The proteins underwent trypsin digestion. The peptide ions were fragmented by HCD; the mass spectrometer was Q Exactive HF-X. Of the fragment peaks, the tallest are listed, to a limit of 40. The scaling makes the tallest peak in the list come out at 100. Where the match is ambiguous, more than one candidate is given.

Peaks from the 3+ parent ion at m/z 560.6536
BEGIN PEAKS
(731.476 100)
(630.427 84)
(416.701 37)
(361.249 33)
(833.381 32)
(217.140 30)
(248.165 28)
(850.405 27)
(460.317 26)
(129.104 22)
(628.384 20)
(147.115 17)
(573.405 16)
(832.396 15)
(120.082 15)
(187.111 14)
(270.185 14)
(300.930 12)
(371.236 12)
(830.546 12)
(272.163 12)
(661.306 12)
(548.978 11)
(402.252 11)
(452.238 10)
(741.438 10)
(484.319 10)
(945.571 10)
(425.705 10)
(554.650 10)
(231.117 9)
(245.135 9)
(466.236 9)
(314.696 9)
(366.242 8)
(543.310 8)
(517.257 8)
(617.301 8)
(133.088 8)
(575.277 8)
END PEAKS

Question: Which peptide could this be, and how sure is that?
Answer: QFKETTDVTGLVLTK
Reliability: 99%

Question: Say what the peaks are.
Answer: y1 147.115, y2 248.165, y3 361.249, y4 460.317, y5 573.405, y6 630.427, y7 731.476, y7^2+ 366.242, y8 830.546, y9 945.571, b7 850.405, b7^2+ 425.705, y1-H2O 129.104, b5-NH3 617.301, b7-H2O 832.396, b7-NH3 833.381, b7-H2O^2+ 416.701, b8-H2O^2+ 466.236, b9-NH3^2+ 517.257, precursor-H2O^3+ 554.650, int(GLV) 270.185, int(TGL) 272.163, int(VTGL) 371.236, imm F 120.082

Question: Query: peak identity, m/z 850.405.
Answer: Ion: b7. m/z: 850.405. Corresponds to the first 7 residues (QFKETTD), charge 1+.

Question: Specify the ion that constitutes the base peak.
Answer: The signal at m/z 731.476 is annotated y7: the last 7 residues (TGLVLTK), charge 1+.

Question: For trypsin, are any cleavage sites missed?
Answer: No cut occurred after K3, so the count is 1.